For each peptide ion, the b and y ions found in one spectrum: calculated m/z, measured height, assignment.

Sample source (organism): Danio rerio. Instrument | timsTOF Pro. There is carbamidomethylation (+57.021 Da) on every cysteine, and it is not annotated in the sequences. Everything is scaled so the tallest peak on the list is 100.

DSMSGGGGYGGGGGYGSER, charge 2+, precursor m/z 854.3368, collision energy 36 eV
304.16;16 y2|334.11;30 b3|391.19;33 y3|421.14;30 b4
448.22;49 y4|478.16;40 b5|535.18;23 b6|592.20;27 b7
611.28;24 y5|649.22;40 b8|668.30;9 y6|725.32;49 y7
782.34;47 y8|812.29;42 b9|839.36;61 y9|869.31;15 b10
896.39;100 y10|926.33;75 b11|983.35;8 b12|1040.37;21 b13
1059.45;7 y11|1097.40;24 b14|1116.47;17 y12|1173.49;27 y13
1230.51;10 y14|1287.53;43 y15|1374.57;7 y16

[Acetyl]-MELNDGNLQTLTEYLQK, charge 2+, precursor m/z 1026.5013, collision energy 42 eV
275.17;73 y2|303.10;69 b2|388.26;85 y3|416.18;67 b3
530.23;55 b4|551.32;25 y4|645.25;38 b5|680.36;16 y5
702.28;29 b6|781.41;100 y6|816.32;14 b7|894.49;12 y7
929.40;26 b8|995.54;59 y8|1057.46;36 b9|1123.60;34 y9
1236.68;27 y10|1522.77;47 y13

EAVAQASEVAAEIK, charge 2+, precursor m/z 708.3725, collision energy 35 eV
201.09;47 b2|260.20;46 y2|300.16;86 b3|371.19;100 b4
389.24;69 y3|460.28;44 y4|499.25;80 b5|531.31;98 y5
570.29;52 b6|630.38;64 y6|657.32;30 b7|759.42;30 y7
786.36;31 b8|846.46;58 y8|917.49;27 y9|956.47;26 b10
1045.55;58 y10|1116.59;51 y11|1215.66;27 y12

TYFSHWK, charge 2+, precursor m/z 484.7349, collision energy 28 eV
265.12;26 b2|333.19;26 y2|412.19;8 b3|470.25;36 y3
499.22;7 b4|557.28;24 y4|636.28;6 b5|704.35;100 y5
822.36;10 b6|867.41;14 y6